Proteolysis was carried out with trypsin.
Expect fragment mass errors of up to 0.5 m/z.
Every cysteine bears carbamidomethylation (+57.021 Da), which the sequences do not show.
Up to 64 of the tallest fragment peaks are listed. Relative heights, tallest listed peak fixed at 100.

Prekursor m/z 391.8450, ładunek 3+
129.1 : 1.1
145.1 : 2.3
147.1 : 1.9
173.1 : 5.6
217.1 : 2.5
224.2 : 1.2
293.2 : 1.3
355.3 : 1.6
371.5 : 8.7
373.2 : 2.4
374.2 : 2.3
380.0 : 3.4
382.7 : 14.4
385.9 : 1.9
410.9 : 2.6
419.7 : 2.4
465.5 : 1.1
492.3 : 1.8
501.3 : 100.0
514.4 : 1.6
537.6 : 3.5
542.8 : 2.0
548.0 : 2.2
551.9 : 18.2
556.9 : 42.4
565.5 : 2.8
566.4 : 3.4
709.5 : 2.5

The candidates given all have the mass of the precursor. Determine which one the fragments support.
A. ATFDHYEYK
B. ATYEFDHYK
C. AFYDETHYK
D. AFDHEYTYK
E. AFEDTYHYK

Best fit: B
For the b and y ions, the match counts are 5 for A, 10 for B, 5 for C, 4 for D and 4 for E.

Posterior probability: 0.99
Ion assignments:
501.3: y7^2+
551.9: y8^2+
173.1: b2
410.9: y6-18^2+
419.7: y6^2+
145.1: a2